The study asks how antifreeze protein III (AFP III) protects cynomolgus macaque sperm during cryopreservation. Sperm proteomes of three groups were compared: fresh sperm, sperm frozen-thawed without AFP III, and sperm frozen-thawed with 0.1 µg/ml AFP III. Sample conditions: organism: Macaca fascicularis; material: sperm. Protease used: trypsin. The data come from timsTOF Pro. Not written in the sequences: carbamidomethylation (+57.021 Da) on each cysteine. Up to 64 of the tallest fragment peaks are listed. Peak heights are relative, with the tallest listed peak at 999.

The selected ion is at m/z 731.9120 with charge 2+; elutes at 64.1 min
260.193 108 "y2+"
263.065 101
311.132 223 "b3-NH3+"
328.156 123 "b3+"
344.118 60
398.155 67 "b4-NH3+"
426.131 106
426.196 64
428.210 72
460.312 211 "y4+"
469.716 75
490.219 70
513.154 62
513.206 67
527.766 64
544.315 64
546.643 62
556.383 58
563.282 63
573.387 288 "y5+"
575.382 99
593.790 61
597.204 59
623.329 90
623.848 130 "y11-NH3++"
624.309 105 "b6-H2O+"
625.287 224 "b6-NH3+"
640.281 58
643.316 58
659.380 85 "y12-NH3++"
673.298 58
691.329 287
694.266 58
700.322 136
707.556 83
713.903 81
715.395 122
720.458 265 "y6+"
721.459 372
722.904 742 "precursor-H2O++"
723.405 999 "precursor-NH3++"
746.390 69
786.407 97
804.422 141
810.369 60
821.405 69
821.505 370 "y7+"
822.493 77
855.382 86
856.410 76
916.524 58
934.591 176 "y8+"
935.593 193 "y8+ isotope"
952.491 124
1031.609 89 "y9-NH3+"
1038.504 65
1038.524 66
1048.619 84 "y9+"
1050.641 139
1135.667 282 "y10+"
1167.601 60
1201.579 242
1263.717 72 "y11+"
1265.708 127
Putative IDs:
* QAQSNLTFLSILK (99%)
PTMs: none; Chemical formula: C66H111N17O20; Calculated monoisotopic mass: 1461.8191 Da; Explained intensity: 54%; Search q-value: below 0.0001; Measured neutral mass: 1461.809 Da
Another precursor seems to contribute: DM[Oxidation]YSFLQDMGLK/2 at m/z 732.32, with b2+ 263.065, b3+ 426.131, y5+ 563.282, y7+ 804.422, y9+ 1038.524, y10+ 1201.579